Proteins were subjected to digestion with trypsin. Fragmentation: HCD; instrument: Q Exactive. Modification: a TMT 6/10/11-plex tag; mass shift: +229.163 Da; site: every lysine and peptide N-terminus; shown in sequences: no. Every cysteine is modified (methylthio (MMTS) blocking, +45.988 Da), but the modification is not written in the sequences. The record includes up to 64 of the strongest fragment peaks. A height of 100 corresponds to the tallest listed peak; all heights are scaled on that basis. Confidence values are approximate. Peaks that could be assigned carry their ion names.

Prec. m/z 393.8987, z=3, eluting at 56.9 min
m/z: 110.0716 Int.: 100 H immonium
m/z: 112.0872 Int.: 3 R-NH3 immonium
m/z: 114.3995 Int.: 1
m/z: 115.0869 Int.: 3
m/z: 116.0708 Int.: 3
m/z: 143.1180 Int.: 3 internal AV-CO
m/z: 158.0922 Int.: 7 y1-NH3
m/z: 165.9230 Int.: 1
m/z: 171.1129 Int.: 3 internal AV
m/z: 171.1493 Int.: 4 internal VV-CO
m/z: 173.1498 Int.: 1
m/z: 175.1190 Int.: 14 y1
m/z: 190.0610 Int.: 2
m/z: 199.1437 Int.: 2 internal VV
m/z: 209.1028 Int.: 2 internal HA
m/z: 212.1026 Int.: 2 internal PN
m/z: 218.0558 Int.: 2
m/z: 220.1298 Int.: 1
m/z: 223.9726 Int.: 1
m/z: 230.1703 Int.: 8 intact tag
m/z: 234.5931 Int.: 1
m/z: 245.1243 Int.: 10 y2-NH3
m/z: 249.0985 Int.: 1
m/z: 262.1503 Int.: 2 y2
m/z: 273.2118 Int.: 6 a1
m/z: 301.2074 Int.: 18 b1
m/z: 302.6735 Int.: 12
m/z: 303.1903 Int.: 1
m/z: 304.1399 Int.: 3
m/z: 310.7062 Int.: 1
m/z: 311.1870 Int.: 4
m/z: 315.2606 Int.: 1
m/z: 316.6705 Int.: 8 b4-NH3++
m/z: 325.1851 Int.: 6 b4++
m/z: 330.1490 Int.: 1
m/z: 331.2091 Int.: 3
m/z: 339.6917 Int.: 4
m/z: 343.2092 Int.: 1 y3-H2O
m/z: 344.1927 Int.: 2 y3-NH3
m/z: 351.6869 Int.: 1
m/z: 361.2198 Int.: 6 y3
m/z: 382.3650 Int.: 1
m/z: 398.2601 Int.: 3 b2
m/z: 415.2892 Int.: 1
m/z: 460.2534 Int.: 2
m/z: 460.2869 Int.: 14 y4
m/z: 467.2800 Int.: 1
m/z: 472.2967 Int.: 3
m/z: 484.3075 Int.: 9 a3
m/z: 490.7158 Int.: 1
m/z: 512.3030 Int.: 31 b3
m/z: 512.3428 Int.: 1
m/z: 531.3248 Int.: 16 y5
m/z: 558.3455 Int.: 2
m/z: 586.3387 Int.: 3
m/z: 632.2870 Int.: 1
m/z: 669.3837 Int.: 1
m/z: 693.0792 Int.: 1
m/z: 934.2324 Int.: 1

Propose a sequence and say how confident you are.
  APNHAVVSR - confident, 99%